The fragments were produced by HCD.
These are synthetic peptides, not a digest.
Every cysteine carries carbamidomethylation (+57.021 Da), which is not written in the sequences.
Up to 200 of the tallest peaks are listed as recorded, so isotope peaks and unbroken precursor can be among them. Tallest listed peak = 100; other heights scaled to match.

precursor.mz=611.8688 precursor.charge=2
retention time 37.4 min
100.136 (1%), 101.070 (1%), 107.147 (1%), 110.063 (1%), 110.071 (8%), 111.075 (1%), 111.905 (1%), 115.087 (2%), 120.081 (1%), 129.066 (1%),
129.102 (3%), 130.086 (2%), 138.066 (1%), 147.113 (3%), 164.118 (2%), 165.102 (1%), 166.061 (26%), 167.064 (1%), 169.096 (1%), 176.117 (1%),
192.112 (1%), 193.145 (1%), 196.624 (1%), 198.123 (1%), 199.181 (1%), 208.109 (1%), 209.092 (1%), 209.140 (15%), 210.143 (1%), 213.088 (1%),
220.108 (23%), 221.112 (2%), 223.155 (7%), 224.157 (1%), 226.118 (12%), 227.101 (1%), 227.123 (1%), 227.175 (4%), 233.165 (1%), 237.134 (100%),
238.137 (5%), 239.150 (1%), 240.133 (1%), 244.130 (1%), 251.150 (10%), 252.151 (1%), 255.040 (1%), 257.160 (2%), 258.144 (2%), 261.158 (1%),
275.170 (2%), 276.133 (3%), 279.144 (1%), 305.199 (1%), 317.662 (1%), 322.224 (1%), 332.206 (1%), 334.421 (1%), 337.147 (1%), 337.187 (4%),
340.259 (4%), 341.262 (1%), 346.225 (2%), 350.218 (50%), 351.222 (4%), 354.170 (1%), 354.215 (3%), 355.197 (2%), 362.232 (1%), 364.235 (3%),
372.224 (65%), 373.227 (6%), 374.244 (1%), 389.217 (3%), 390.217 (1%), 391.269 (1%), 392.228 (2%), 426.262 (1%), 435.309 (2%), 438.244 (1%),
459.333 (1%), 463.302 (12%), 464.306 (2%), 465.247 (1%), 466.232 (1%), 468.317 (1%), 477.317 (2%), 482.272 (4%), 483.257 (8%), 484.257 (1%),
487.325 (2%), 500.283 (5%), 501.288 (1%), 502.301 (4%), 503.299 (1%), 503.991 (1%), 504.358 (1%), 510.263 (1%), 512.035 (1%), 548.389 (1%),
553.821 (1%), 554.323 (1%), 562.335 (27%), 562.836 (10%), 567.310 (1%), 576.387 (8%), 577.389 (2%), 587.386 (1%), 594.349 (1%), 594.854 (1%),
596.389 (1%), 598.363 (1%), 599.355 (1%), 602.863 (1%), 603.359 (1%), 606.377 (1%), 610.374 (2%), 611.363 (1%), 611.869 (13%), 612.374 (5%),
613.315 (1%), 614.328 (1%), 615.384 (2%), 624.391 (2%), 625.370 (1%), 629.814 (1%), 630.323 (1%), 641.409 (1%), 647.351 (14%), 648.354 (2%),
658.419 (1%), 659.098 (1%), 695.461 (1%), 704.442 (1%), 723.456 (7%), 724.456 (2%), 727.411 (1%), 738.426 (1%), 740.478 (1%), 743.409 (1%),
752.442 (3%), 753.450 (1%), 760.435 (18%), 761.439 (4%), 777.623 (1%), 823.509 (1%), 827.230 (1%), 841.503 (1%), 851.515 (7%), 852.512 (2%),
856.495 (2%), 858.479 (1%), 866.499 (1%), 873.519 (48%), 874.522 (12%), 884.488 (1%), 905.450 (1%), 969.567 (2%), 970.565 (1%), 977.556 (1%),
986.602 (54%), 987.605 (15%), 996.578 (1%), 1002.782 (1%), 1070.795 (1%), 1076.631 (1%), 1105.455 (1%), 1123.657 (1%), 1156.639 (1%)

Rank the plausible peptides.
VHIILFQPQK
Confidence in the match: 0.99

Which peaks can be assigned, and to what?
ion	m/z
b2	237.134
y3	372.224
y8	986.602
b3	350.218
y7	873.519
y9^2	562.335
y6	760.435
y8 iso1	987.605
a2	209.140
y5	647.351
precursor^2	611.869
int. QP	226.118
b4	463.302
y7 iso1	874.522
y9^2 iso1	562.836
int. HI	251.150
y4-NH3	483.257
b5	576.387
immonium H	110.071
int. HI-CO	223.155
b6	723.456
b7	851.515
y3 iso1	373.227
b2 iso1	238.137
precursor^2 iso1	612.374
y4	500.283
y4-H2O	482.272
y6 iso1	761.439
b3 iso1	351.222
int. II	227.175
int. IIL	340.259
int. ILFQ	502.301
y3-H2O	354.215
y1	147.113
int. LFQ	389.217
y1-H2O	129.102
int. HII	364.235
int. FQ	276.133
int. HIIL	477.317
y5 iso1	648.354
y2	275.170
y3-NH3	355.197
y2-NH3	258.144
y7-NH3	856.495
y8-NH3	969.567
int. IILF	487.325
y1-NH3	130.086
a4	435.309
b5 iso1	577.389
b7 iso1	852.512
y2-H2O	257.160
b6 iso1	724.456
b4 iso1	464.306
b3-H2O	332.206
y6-NH3	743.409
immonium F	120.081
a5	548.389
int. QP-CO	198.123
int. ILF	374.244
y4-NH3 iso1	484.257
int. LF	261.158
int. II-CO	199.181
y9-NH3^2	553.821
precursor-NH3^2	603.359
precursor-H2O^2	602.863
y9-NH3^2 iso1	554.323
a2 iso1	210.143
y9	1123.657
y8-NH3 iso1	970.565
a6	695.461
a3	322.224
int. QP iso1	227.123
y5-NH3	630.323
b6^2	362.232
b7^2	426.262
y4 iso1	501.288
b9	1076.631
int. LF-CO	233.165
int. HI iso1	252.151
int. LFQ iso1	390.217
immonium Q	101.070
int. IIL iso1	341.262
immonium H iso1	111.075
int. HI-CO iso1	224.157

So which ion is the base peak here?
The peak at m/z 237.134 is b2: the first 2 residues (VH), charge 1+.

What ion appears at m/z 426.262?
mz=426.262; ion=b7^2; description=the first 7 residues (VHIILFQ), charge 2+

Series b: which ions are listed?
b2, b3, b4, b5, b6, b7 and b9.

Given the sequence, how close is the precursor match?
-0.3 ppm, based on a calculated m/z of 611.8690.